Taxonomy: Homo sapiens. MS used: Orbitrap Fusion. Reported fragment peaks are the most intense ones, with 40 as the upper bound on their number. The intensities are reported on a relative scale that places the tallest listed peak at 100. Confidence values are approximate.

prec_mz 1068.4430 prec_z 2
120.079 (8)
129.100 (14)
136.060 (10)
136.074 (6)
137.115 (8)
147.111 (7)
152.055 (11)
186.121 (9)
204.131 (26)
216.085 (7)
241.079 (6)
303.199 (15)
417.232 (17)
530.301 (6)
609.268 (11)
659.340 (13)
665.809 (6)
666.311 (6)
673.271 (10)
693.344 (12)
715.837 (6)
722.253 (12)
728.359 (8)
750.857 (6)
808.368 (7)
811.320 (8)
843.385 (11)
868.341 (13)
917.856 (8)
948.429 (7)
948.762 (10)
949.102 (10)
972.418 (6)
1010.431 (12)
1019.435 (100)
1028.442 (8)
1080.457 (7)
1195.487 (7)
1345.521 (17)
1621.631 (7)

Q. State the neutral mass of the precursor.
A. With 1.00728 as the proton mass, (m/z − 1.00728) × 2 = 2134.871 Da.

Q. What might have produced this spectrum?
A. PYRIES[Phospho]DEEEDFENVGK (secure)

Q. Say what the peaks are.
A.
120.079: F immonium
129.100: y(1)-H2O+
136.074: Y immonium
147.111: y(1)+
186.121: y(2)-H2O+
204.131: y(2)+
303.199: y(3)+
530.301: b(4)+
659.340: b(5)+
673.271: b(11)-H3PO4++
693.344: y(6)+
722.253: b(11)++
728.359: b(6)-H3PO4+
808.368: y(7)+
811.320: b(13)-H3PO4++
843.385: b(7)-H3PO4+
868.341: b(14)-H3PO4++
972.418: b(8)-H3PO4+
1019.435: p-H3PO4++
1195.487: y(10)+
1345.521: b(11)-H3PO4+
1621.631: b(13)-H3PO4+

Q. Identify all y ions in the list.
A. y1, y2, y3, y6, y7 and y10.